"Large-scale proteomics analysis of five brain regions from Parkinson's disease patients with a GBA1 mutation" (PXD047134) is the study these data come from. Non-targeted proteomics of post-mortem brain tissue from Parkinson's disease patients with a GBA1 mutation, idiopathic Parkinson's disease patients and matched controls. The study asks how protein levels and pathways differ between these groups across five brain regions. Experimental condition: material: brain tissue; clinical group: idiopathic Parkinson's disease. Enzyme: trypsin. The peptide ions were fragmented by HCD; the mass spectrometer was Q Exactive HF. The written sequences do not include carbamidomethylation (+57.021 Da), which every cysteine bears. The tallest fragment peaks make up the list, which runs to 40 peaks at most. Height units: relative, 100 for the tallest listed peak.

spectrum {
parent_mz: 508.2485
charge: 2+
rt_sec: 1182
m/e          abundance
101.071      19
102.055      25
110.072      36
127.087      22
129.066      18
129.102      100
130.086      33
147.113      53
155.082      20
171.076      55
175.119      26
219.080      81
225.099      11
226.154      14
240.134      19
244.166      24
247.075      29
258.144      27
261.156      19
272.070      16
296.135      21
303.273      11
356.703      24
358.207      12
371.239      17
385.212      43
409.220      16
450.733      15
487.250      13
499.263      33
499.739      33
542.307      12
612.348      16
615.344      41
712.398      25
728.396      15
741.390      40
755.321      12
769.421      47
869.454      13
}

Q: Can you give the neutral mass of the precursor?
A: 1014.482 Da, where the mass equals 2 times (m/z − 1.00728).

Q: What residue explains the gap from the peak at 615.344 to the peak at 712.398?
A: Gap: 97.054 | Match: proline (P) | Residue mass: 97.053

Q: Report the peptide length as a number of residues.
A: The peptide has 9 residues.

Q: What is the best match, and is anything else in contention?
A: DMGPPKENK (99%)

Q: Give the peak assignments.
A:
102.06,immonium E
127.09,internal GP-CO
129.10,y1-H2O
130.09,y1-NH3
147.11,y1
155.08,internal GP
219.08,a2
226.15,internal PK
240.13,internal KE-H2O
247.08,b2
258.14,internal KE
261.16,y2
356.70,y6(2+)
385.21,y7(2+)
450.73,y8(2+)
499.74,p-NH3(2+)
615.34,y5
712.40,y6
769.42,y7